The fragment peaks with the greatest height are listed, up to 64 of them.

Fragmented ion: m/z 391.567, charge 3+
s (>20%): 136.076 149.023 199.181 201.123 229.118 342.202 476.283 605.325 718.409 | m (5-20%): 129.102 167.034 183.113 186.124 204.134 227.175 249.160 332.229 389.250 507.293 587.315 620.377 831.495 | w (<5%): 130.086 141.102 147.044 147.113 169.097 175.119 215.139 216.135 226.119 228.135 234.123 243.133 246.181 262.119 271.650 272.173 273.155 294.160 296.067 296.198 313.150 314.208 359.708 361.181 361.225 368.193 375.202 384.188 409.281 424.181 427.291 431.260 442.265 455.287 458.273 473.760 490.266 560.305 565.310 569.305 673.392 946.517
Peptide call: ILDLIESGK[+57.0215]K
ID confidence: moderate
Neutral mass: 1171.679 Da
Peak identities: 129.102 is y1-H2O, 130.086 is y1-NH3, 147.113 is y1, 199.181 is a2, 227.175 is b2, 294.160 is y5-H2O^2, 314.208 is a3, 332.229 is y2, 342.202 is b3, 359.708 is y6^2, 389.250 is y3, 427.291 is a4, 455.287 is b4, 458.273 is y4-H2O, 473.760 is y8^2, 476.283 is y4, 587.315 is y5-H2O, 605.325 is y5, 718.409 is y6, 831.495 is y7, 946.517 is y8

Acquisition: The sample analysed here came from Homo sapiens. Sample conditions: material: lens fiber cells; extract: urea-insoluble fraction. Peptides were generated by digestion with trypsin. Acquisition details: instrument Q Exactive, fragmentation HCD.